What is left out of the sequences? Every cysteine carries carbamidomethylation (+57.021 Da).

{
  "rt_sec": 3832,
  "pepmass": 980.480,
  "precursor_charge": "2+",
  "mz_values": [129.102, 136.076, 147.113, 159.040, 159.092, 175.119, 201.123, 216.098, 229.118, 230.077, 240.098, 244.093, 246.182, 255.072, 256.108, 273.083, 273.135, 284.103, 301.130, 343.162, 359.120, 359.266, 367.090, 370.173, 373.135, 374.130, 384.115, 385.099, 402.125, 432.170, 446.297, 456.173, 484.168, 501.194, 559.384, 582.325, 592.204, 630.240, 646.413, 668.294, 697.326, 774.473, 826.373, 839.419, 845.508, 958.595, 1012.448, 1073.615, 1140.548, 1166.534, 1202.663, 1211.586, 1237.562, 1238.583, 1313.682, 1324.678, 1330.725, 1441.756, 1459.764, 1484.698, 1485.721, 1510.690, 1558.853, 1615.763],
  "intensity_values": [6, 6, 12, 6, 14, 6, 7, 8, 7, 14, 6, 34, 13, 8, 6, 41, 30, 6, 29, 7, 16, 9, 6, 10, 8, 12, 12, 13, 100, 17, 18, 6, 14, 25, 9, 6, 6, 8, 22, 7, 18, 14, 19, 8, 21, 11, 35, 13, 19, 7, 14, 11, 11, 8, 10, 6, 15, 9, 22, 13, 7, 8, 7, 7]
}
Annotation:
y1+: 147.113
y2+: 246.182
y3+: 359.266
y4+: 446.297
y5+: 559.384
y6+: 646.413
y7+: 774.473
y8+: 845.508
y9+: 958.595
y10+: 1073.615
y11+: 1202.663
y12+: 1330.725
y13+: 1459.764
b1+: 159.040
b2+: 273.083
b3+: 402.125
b4+: 501.194
b5+: 630.240
y1-H2O+: 129.102
y13-H2O+: 1441.756
b2-H2O+: 255.072
b3-H2O+: 384.115
b3-NH3+: 385.099
b4-NH3+: 484.168
a3+: 374.130
internal SL: 201.123
internal QS: 216.098
internal EV: 229.118
internal NE: 244.093
internal NEV: 343.162
internal QED: 373.135
Interpretation: [Carbamyl]-DNEVEQEDLAQSLSLVK, near certain, 99%
PTMs: carbamylation on the N-terminus | Elemental formula: C81H134N22O34 | Calculated monoisotopic mass: 1958.9433 Da | Cleavages seen: 16 of 16 | From protein: A-kinase anchor protein 13 (AKAP13, Q12802)

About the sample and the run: Source species: Homo sapiens. Proteolytic enzyme: trypsin. The technique used to fragment the peptides was HCD.